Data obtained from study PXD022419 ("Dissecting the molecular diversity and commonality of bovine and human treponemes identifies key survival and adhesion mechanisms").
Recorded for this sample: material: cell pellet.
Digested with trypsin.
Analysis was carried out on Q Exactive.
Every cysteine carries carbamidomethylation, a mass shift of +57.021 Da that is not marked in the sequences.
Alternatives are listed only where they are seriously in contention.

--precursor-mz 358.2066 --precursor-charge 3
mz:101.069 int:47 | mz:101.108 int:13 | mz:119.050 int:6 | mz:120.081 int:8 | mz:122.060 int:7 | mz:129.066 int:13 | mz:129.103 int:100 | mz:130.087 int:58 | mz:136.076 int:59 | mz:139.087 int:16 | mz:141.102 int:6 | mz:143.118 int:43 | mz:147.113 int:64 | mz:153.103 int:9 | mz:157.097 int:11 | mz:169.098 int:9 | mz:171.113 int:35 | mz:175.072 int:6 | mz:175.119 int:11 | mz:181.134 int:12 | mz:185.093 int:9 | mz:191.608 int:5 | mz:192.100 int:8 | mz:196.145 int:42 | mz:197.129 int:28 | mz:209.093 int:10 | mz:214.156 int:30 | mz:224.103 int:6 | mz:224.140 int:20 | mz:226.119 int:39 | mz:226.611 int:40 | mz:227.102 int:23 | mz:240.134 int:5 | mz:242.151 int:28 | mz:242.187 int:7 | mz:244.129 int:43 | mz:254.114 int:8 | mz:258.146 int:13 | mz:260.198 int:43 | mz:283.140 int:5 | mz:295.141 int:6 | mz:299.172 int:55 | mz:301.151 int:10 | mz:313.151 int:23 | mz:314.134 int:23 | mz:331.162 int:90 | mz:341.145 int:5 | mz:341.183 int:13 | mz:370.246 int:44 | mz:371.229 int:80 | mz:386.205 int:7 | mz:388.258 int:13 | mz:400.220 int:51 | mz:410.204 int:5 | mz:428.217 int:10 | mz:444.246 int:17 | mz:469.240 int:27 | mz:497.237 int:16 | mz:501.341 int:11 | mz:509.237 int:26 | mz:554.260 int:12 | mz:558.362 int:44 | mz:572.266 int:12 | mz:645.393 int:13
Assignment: KDSPSGIQIK [very high, 99%]
PTMs: none | Molecular formula: C46H81N13O16 | Precursor error: +5.2 ppm | Share of listed intensity explained: 69% | Cleavages seen: 8 of 9 | Residues whose order the peaks leave open: K1-D2
Assigned peaks: 129.103 = y1-H2O; 331.162 = b3; 371.229 = y3-NH3; 147.113 = y1; 130.087 = y1-NH3; 299.172 = int. GIQ; 400.220 = a4; 558.362 = y5; 370.246 = y3-H2O; 143.118 = int. GI-CO; 244.129 = b2; 260.198 = y2; 226.119 = b2-H2O; 171.113 = int. GI; 214.156 = int. IQ-CO; 242.151 = int. IQ; 314.134 = b3-NH3; 227.102 = b2-NH3; 313.151 = b3-H2O; 497.237 = b5-H2O; 388.258 = y3; 645.393 = y6; 258.146 = int. SGI; 101.108 = a1; 554.260 = b6-H2O; 572.266 = b6; 157.097 = int. SP-CO; 501.341 = y4; 428.217 = b4; 185.093 = int. SP; 242.187 = y2-H2O; 386.205 = int. SGIQ; 240.134 = int. SGI-H2O; 410.204 = b4-H2O